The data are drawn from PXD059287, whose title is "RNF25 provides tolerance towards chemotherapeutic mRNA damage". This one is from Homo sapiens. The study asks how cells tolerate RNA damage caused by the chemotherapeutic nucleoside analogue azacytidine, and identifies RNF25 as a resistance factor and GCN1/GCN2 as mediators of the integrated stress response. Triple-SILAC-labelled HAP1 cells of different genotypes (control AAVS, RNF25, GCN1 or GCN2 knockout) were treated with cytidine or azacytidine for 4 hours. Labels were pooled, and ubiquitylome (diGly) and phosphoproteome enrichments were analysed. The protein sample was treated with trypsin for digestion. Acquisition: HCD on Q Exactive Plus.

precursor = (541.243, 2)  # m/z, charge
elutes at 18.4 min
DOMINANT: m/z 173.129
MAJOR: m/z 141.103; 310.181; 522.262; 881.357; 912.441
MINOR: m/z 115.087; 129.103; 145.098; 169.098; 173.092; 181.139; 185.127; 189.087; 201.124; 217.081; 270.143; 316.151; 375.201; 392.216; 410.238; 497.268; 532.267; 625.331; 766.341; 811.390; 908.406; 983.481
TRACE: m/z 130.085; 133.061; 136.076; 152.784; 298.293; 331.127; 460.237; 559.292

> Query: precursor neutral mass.
The m/z less the proton mass (1.00728), all multiplied by 2, is 1080.471 Da.

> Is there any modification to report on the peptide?
Affirmative: a heavy SILAC label on R9.

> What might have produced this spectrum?
  TVDEDPDER[Label:13C(6)] (0.99)

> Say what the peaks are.
mz,ion
173.129,a2
181.139,y1
201.124,b2
310.181,y2
316.151,b3
522.262,y4
766.341,y6
881.357,y7

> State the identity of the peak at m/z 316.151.
The ion b3 accounts for m/z 316.151: the first 3 residues (TVD), charge 1+.

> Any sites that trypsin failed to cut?
Missed cleavages: none.

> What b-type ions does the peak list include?
b2 and b3.

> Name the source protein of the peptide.
Cyclic AMP-dependent transcription factor ATF-7 (ATF7, P17544), residues 326 to 334.